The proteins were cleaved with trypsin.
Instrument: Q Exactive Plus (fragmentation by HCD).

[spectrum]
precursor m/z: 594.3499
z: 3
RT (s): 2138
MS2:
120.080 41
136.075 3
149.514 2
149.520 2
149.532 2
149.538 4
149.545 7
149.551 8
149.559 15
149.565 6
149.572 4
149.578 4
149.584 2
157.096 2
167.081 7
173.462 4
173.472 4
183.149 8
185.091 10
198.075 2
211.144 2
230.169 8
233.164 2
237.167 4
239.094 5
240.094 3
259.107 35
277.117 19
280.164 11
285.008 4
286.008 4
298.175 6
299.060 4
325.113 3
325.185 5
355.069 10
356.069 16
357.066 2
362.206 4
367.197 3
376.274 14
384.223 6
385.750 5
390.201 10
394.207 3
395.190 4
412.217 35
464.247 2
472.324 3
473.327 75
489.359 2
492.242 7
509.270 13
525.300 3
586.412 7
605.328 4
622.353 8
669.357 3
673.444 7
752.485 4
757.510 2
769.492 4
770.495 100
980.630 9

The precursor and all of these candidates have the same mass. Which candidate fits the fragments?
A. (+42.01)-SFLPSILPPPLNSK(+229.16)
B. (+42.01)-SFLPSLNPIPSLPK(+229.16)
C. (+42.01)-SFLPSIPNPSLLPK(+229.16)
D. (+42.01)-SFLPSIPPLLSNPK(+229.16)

Choice B ((+42.01)-SFLPSLNPIPSLPK(+229.16)).

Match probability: 0.99
Peak labels: [(120.080, "immonium F"), (157.096, "internal-PS-28"), (167.081, "internal-PS-18"), (183.149, "internal-LP-28"), (185.091, "internal-PS"), (211.144, "internal-LP"), (230.169, "tag ion"), (237.167, "y2^2"), (259.107, "b2-18"), (277.117, "b2"), (280.164, "internal-LPS-18"), (298.175, "internal-LPS"), (325.185, "internal-LNP"), (362.206, "a3"), (376.274, "y1"), (385.750, "y5^2"), (390.201, "b3"), (412.217, "internal-PSLN"), (473.327, "y2"), (509.270, "internal-PSLNP"), (586.412, "y3"), (622.353, "internal-PSLNPI"), (669.357, "b6-18"), (673.444, "y4"), (752.485, "y5-18"), (770.495, "y5"), (980.630, "y7")]